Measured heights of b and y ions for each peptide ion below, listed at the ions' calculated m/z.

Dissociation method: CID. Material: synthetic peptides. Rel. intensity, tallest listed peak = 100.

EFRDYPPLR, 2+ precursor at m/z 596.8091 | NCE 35
175.119 3 = y1+
385.256 3 = y3+
404.685 3 = b6++
433.219 4 = b3+
453.211 2 = b7++
458.754 2 = y7++
482.309 16 = y4+
509.753 1 = b8++
532.288 100 = y8++
548.246 40 = b4+
645.372 54 = y5+
711.310 7 = b5+
760.399 6 = y6+
808.362 2 = b6+
1018.499 10 = b8+

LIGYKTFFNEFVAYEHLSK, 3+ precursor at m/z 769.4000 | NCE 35
227.175 4 = b2+
234.145 2 = y2+
284.197 4 = b3+
288.181 2 = b5++
338.705 1 = b6++
347.229 5 = y3+
388.701 3 = y6++
412.239 2 = b7++
424.219 6 = y7++
447.260 2 = b4+
473.753 5 = y8++
484.288 11 = y4+
485.773 5 = b8++
542.795 3 = b9++
547.287 11 = y9++
575.355 6 = b5+
607.316 15 = b10++
611.809 7 = y10++
613.330 16 = y5+
668.830 14 = y11++
676.403 11 = b6+
680.850 28 = b11++
730.385 18 = b12++
742.364 21 = y12++
776.394 23 = y6+
815.899 6 = y13++
823.471 5 = b7+
847.431 78 = y7+
866.422 17 = y14++
911.956 12 = b15++
930.470 16 = y15++
946.499 47 = y8+
970.540 15 = b8+
980.486 13 = b16++
1012.002 7 = y16++
1037.028 26 = b17++
1040.512 100 = y17++
1080.544 20 = b18++
1084.583 7 = b9+
1093.568 13 = y9+
1097.054 3 = y18++
1213.625 16 = b10+
1222.610 2 = y10+
1336.653 1 = y11+
1360.694 7 = b11+
1530.799 1 = b13+

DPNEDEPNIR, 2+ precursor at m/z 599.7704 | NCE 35
175.119 3 = y1+
213.087 6 = b2+
288.203 2 = y2+
327.130 6 = b3+
402.246 3 = y3+
456.173 44 = b4+
493.731 22 = y8++
499.299 93 = y4+
542.257 43 = y9++
571.199 22 = b5+
628.341 40 = y5+
700.242 46 = b6+
743.368 100 = y6+
872.411 31 = y7+
911.338 1 = b8+
986.454 16 = y8+
1024.422 8 = b9+

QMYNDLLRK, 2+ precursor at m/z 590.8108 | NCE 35
260.106 13 = b2+
303.214 20 = y2+
379.730 9 = y6++
416.298 19 = y3+
423.170 14 = b3+
461.261 27 = y7++
517.758 80 = b8++
526.781 16 = y8++
529.382 100 = y4+
537.213 6 = b4+
644.409 29 = y5+
652.240 18 = b5+
758.452 37 = y6+
765.324 3 = b6+
878.408 4 = b7+
921.515 87 = y7+
1034.509 20 = b8+
1052.556 16 = y8+

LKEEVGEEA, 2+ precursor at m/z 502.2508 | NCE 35
219.098 10 = y2+
242.186 14 = b2+
328.684 2 = b6++
348.140 3 = y3+
371.229 7 = b3+
393.206 7 = b7++
405.162 27 = y4+
445.709 8 = y8++
457.727 100 = b8++
599.340 62 = b5+
633.273 5 = y6+
656.361 9 = b6+
762.315 23 = y7+
785.404 31 = b7+
890.410 4 = y8+
914.447 11 = b8+

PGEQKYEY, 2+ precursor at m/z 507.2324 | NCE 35
155.081 8 = b2+
182.081 35 = y1+
284.124 25 = b3+
301.645 4 = y4++
311.124 6 = y2+
352.174 8 = b6++
412.183 44 = b4+
416.695 100 = b7++
430.195 2 = y6++
474.187 12 = y3+
540.278 44 = b5+
602.282 19 = y4+
703.341 25 = b6+
730.341 21 = y5+
832.384 52 = b7+
859.383 15 = y6+
916.405 42 = y7+

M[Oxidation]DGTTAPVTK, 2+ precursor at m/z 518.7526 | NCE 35
248.160 13 = y2+
258.163 1 = y5++
263.070 39 = b2+
320.091 15 = b3+
347.229 4 = y3+
421.139 43 = b4+
444.282 93 = y4+
445.235 19 = y9++
593.224 22 = b6+
616.366 100 = y6+
717.414 34 = y7+
774.436 66 = y8+
789.345 9 = b8+
889.463 10 = y9+
890.392 10 = b9+

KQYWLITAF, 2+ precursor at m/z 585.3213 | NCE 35
166.086 4 = y1+
237.123 17 = y2+
257.161 3 = b2+
338.171 38 = y3+
416.739 3 = b6++
420.224 10 = b3+
451.255 25 = y4+
467.263 12 = b7++
502.782 36 = b8++
564.339 18 = y5+
606.303 17 = b4+
719.388 26 = b5+
750.419 10 = y6+
832.472 100 = b6+
913.482 4 = y7+
933.519 35 = b7+
1004.556 61 = b8+

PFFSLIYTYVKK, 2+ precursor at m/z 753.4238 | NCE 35
245.128 19 = b2+
275.208 6 = y2+
374.276 5 = y3+
392.197 17 = b3+
479.229 14 = b4+
514.313 2 = y8++
537.340 16 = y4+
557.829 4 = y9++
592.313 27 = b5+
631.363 35 = y10++
638.387 29 = y5+
680.371 2 = b11++
705.397 60 = b6+
801.451 92 = y6+
868.460 11 = b7+
914.535 100 = y7+
969.508 6 = b8+
1027.619 33 = y8+
1114.651 67 = y9+
1132.571 5 = b9+
1231.640 14 = b10+
1261.719 71 = y10+
1359.735 5 = b11+
1408.787 7 = y11+

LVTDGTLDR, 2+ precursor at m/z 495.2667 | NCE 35
213.160 22 = b2+
290.146 2 = y2+
314.207 4 = b3+
389.190 9 = y7++
403.230 3 = y3+
429.234 5 = b4+
486.256 89 = b5+
504.278 2 = y4+
561.299 10 = y5+
587.304 1 = b6+
676.326 10 = y6+
777.374 100 = y7+
815.415 1 = b8+
876.442 2 = y8+

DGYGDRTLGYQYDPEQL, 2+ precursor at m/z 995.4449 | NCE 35
389.203 1 = y3+
468.215 4 = b9++
486.256 71 = y4+
508.167 1 = b5+
549.746 1 = b10++
601.283 28 = y5+
664.269 6 = b6+
752.821 3 = b13++
764.346 19 = y6+
765.316 18 = b7+
799.378 1 = y13++
801.347 2 = b14++
827.889 7 = y14++
865.868 8 = b15++
878.400 50 = b8+
892.405 46 = y7+
909.421 5 = y15++
929.898 99 = b16++
935.422 18 = b9+
937.931 6 = y16++
1055.468 12 = y8+
1098.485 70 = b10+
1112.490 30 = y9+
1225.573 8 = y10+
1226.544 39 = b11+
1326.621 4 = y11+
1389.607 47 = b12+
1482.722 3 = y12+
1504.634 100 = b13+
1597.749 1 = y13+
1601.687 1 = b14+
1730.729 10 = b15+

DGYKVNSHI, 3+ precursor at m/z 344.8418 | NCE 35
132.102 6 = y1+
173.056 17 = b2+
232.611 1 = b4++
235.622 17 = y4++
269.161 6 = y2+
282.145 4 = b5++
285.156 6 = y5++
336.119 69 = b3+
339.166 53 = b6++
349.203 14 = y6++
356.193 19 = y3+
430.735 100 = y7++
451.212 20 = b8++
459.246 70 = y8++
464.214 3 = b4+
470.236 41 = y4+
569.304 4 = y5+

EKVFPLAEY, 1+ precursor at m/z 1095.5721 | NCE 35
382.161 3 = y3+
495.245 2 = y4+
504.282 6 = b4+
592.298 100 = y5+
714.419 8 = b6+
739.366 63 = y6+
785.456 23 = b7+
838.435 3 = y7+
914.498 44 = b8+
966.529 6 = y8+

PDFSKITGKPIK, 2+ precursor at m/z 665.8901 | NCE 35
213.087 9 = b2+
260.197 4 = y2+
357.250 36 = y3+
360.155 13 = b3+
378.753 3 = y7++
442.800 5 = y8++
447.187 12 = b4+
485.345 5 = y4+
486.316 5 = y9++
487.769 4 = b9++
536.295 7 = b10++
542.366 26 = y5+
559.850 100 = y10++
575.282 25 = b5+
592.837 24 = b11++
617.364 19 = y11++
643.414 57 = y6+
688.366 22 = b6+
756.498 64 = y7+
789.414 19 = b7+
846.436 9 = b8+
884.593 18 = y8+
971.625 22 = y9+
974.531 39 = b9+
1071.583 4 = b10+
1118.693 12 = y10+
1184.667 17 = b11+
1233.720 2 = y11+